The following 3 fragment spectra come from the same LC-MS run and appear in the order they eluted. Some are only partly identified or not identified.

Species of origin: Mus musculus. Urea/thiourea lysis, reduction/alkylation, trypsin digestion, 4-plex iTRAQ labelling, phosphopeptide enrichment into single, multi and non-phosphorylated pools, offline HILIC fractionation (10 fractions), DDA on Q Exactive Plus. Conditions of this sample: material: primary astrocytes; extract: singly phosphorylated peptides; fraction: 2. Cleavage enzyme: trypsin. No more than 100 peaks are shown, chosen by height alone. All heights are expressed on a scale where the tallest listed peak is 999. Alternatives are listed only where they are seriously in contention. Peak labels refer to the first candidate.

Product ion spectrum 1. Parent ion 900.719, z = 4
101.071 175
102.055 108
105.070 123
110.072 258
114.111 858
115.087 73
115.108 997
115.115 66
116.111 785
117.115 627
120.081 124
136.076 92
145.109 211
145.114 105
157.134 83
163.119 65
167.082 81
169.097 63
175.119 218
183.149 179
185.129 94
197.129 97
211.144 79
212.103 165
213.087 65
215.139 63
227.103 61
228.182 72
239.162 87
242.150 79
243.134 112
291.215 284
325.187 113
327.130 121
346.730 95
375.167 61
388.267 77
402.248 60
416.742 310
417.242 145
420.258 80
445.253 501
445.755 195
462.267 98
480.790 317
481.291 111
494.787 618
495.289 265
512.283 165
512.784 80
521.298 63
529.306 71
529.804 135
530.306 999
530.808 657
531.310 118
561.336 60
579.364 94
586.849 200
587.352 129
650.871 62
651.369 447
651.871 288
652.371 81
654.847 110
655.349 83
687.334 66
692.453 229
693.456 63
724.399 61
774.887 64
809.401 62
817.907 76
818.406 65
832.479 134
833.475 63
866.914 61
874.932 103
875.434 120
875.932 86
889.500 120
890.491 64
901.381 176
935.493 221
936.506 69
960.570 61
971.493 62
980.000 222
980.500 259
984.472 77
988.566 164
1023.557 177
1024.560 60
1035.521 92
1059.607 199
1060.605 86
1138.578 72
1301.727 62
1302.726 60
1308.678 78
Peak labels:
291.22,y1
420.26,y2
692.45,y3
346.73,y3^2+
1023.56,y6
512.28,y6^2+
1138.58,y7
1308.68,y9
654.85,y9^2+
832.48,b5
416.74,b5^2+
889.50,b6
445.25,b6^2+
988.57,b7
494.79,b7^2+
1059.61,b8
530.31,b8^2+
586.85,b9^2+
1301.73,b10
651.37,b10^2+
402.25,y2-H2O
774.89,y11-NH3^2+
817.91,y12-H3PO4^2+
874.93,y13-H3PO4^2+
980.00,y15-H3PO4^2+
521.30,b8-H2O^2+
960.57,a7
157.13,internal AL-CO
183.15,internal PL-CO
185.13,internal AL
211.14,internal PL
215.14,internal LE-CO
242.15,internal IQ
243.13,internal LE
325.19,internal PLN
101.07,Imm-Q
102.06,Imm-E
145.11,intact tag
114.11,tag reporter
115.11,tag reporter
115.12,tag reporter
116.11,tag reporter
117.12,tag reporter
417.24,b5^2+ M+1
445.76,b6^2+ M+1
495.29,b7^2+ M+1
512.78,y6^2+ M+1
530.81,b8^2+ M+1
531.31,b8^2+ M+2
587.35,b9^2+ M+1
651.87,b10^2+ M+1
652.37,b10^2+ M+2
655.35,y9^2+ M+1
693.46,y3 M+1
818.41,y12-H3PO4^2+ M+1
833.48,b5 M+1
875.43,y13-H3PO4^2+ M+1
875.93,y13-H3PO4^2+ M+2
980.50,y15-H3PO4^2+ M+1
1024.56,y6 M+1
1060.61,b8 M+1
1302.73,b10 M+1
Leading candidate: [iTRAQ4plex]-AK[iTRAQ4plex]TQDGVALEIQPLNS[Phospho]QEGLDSEDK[iTRAQ4plex]EK[iTRAQ4plex] via the M+1 peak (very strong)

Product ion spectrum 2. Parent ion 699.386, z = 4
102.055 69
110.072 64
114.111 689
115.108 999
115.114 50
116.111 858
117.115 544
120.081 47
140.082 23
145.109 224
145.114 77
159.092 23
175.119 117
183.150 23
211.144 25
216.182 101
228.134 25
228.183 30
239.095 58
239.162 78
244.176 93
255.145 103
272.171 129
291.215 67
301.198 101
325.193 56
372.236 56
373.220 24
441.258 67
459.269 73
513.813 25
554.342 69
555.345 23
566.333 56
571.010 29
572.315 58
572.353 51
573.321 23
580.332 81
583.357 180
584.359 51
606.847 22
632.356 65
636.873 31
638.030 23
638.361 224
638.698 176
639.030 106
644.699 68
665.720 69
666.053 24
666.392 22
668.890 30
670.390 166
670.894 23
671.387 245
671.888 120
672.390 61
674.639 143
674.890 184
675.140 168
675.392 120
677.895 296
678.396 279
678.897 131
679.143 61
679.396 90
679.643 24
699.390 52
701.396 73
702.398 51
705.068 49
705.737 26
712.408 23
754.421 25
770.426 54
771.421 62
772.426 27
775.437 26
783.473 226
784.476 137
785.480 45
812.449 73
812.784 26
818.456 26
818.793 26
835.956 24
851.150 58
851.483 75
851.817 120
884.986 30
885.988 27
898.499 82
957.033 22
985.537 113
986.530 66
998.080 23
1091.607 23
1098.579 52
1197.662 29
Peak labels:
175.12,y1
272.17,y2
373.22,y3
583.36,y5
670.39,y6
783.47,y7
898.50,y8
985.54,y9
677.90,y11^2+
244.18,b1
372.24,b2
459.27,b3
572.35,b4
701.40,b5
580.33,b8^2+
636.87,b9^2+
255.15,y2-NH3
566.33,y5-NH3
668.89,y11-H2O^2+
712.41,y12-H3PO4^2+
998.08,y16-H3PO4^2+
441.26,b3-H2O
554.34,b4-H2O
671.39,b10-H3PO4^2+
957.03,b14-H3PO4^2+
216.18,a1
674.64,prec-H3PO4^4+
183.15,internal PL-CO
211.14,internal PL
572.32,internal PK[iTRAQ4plex]SD
102.06,Imm-E
145.11,intact tag
114.11,tag reporter
115.11,tag reporter
115.11,tag reporter
116.11,tag reporter
117.12,tag reporter
555.35,b4-H2O M+1
573.32,internal PK[iTRAQ4plex]SD M+1
584.36,y5 M+1
671.89,b10-H3PO4^2+ M+1
672.39,b10-H3PO4^2+ M+2
674.89,prec-H3PO4^4+ M+1
675.14,prec-H3PO4^4+ M+2
675.39,prec-H3PO4^4+ M+3
678.40,y11^2+ M+1
678.90,y11^2+ M+2
679.40,y11^2+ M+3
702.40,b5 M+1
784.48,y7 M+1
785.48,y7 M+2
Leading candidate: [iTRAQ4plex]-VQSLEGEK[iTRAQ4plex]LS[Phospho]PK[iTRAQ4plex]SDISPLTPR via the M+1 peak (very strong)

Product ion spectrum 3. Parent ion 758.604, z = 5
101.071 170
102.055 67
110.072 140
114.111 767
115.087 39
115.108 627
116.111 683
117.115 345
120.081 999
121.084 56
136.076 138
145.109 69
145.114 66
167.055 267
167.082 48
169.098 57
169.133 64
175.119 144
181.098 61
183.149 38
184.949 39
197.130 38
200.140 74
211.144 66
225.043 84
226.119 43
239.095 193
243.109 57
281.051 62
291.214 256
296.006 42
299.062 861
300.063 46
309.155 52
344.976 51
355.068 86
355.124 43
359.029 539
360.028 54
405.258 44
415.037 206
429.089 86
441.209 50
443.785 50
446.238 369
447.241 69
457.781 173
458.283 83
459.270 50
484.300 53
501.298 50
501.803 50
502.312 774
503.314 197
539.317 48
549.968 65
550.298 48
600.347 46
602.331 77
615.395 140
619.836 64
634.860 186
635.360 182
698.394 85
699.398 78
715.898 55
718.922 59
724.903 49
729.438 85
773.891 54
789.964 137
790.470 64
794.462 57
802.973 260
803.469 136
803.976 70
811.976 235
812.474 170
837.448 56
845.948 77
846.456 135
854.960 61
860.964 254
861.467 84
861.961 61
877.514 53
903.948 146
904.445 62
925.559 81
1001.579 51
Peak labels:
291.21,y1
405.26,y2
502.31,y3
615.40,y4
729.44,y5
925.56,y7
860.96,y13^2+
446.24,b3
457.78,b6^2+
1001.58,b7
501.30,b7^2+
600.35,b9^2+
903.95,b14^2+
484.30,y3-H2O
811.98,y13-H3PO4^2+
634.86,b10-H3PO4^2+
773.89,b12-H2O^2+
854.96,b14-H3PO4^2+
169.10,internal PA
169.13,internal PV-CO
183.15,internal LP-CO
197.13,internal PV
211.14,internal LP
243.11,internal QN
441.21,internal PTQN
101.07,Imm-Q
102.06,Imm-E
120.08,Imm-F
145.11,intact tag
114.11,tag reporter
115.11,tag reporter
116.11,tag reporter
117.12,tag reporter
121.08,Imm-F M+1
447.24,b3 M+1
458.28,b6^2+ M+1
501.80,b7^2+ M+1
503.31,y3 M+1
635.36,b10-H3PO4^2+ M+1
812.47,y13-H3PO4^2+ M+1
861.47,y13^2+ M+1
904.45,b14^2+ M+1
Leading candidate: [iTRAQ4plex]-TAEPVK[iTRAQ4plex]SPTS[Phospho]PTQNLFPASK[iTRAQ4plex]TS[Phospho]PVNLPNK[iTRAQ4plex] via the M+2 peak (moderate); alternatively [iTRAQ4plex]-TAEPVK[iTRAQ4plex]SPTS[Phospho]PTQNLFPAS[Phospho]K[iTRAQ4plex]TSPVNLPNK[iTRAQ4plex] via the M+2 peak (very weak); alternatively [iTRAQ4plex]-TAEPVK[iTRAQ4plex]SPTS[Phospho]PTQNLFPASK[iTRAQ4plex]T[Phospho]SPVNLPNK[iTRAQ4plex] via the M+2 peak (very weak)
The fragments leave the site open.